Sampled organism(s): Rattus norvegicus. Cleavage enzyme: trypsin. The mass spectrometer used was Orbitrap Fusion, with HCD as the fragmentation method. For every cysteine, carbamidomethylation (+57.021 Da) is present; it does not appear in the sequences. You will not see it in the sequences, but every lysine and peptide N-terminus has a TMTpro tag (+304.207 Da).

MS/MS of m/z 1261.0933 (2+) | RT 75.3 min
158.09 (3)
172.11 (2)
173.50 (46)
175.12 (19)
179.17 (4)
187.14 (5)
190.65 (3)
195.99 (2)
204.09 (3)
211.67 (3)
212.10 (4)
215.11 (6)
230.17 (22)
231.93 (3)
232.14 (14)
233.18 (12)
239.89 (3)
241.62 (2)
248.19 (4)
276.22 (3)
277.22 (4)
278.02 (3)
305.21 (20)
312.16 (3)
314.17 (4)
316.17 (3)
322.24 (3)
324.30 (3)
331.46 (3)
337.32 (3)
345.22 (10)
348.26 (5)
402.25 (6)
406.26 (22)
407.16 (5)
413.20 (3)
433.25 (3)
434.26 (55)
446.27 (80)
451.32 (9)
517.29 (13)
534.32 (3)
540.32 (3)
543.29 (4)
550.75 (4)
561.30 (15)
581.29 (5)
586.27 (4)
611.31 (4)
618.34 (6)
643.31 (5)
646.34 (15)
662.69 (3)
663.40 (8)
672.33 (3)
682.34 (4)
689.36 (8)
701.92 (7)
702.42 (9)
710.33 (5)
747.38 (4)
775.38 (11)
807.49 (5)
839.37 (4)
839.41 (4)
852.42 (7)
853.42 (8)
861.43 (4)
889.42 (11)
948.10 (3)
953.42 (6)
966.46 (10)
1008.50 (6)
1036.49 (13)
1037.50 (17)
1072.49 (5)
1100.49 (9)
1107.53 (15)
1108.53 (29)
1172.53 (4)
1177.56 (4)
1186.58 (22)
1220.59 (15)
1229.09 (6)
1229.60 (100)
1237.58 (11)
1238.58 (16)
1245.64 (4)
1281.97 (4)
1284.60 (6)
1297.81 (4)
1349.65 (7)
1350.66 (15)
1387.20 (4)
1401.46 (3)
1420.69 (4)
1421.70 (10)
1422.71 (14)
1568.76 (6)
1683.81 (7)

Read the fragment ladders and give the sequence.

The precursor sits at m/z 1261.0933 with charge 2+, so the neutral mass is 2520.172 Da.

Start at 19.018 (water plus a proton) and follow the y series from the C-terminus:
y1 175.12: +156.10 = R
y2 232.14: +57.02 = G
y3 345.22: +113.08 = L/I
y4 446.27: +101.05 = T
y5 561.30: +115.03 = D
y6 689.36: +128.06 = Q
y7 852.42: +163.06 = Y
y8 966.46: +114.04 = N
y9 1037.50: +71.04 = A
y10 1108.53: +71.03 = A
y11 1237.58: +129.05 = E
y12 1350.66: +113.08 = L/I
y13 1421.70: +71.04 = A
y14 1568.76: +147.06 = F
Whole peptide (MH+) minus the last y ion: 952.42 = residues not identified by this step

Series: b; read from: N-terminus; start: a proton (1.007):
b1 434.26: +433.25 = E with the terminal +304.21
b2 581.29: +147.03 = M(+15.99)
b3 710.33: +129.04 = E
b4 839.37: +129.04 = E
b5 953.42: +114.05 = N
b6 1100.49: +147.07 = F
b8 1284.60: +184.11 = perhaps A + L/I (order unknown)

Sequence matched: EM(ox)EENFALEAANYQDTIGR (theoretical mass 2520.176 Da). Telling L from I takes more than these masses.

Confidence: 99%
Ions assigned:
158.09 y1-NH3
175.12 y1
215.11 y2-NH3
232.14 y2
305.21 tag ion
314.17 internal ALE
345.22 y3
406.26 a1
407.16 internal YQD
434.26 b1
446.27 y4
517.29 b2-CH4SO
543.29 y5-H2O
561.30 y5
581.29 b2
646.34 b3-CH4SO
672.33 y6-NH3
682.34 a3
689.36 y6
710.33 b3
775.38 b4-CH4SO
839.37 b4
852.42 y7
853.42 y7 M+1
889.42 b5-CH4SO
953.42 b5
966.46 y8
1036.49 b6-CH4SO
1037.50 y9
1072.49 a6
1100.49 b6
1107.53 b7-CH4SO
1108.53 y10
1229.09 precursor-CH4SO^2+
1237.58 y11
1238.58 y11 M+1
1284.60 b8
1349.65 b9-CH4SO
1350.66 y12
1420.69 b10-CH4SO
1421.70 y13
1422.71 y13 M+1
1568.76 y14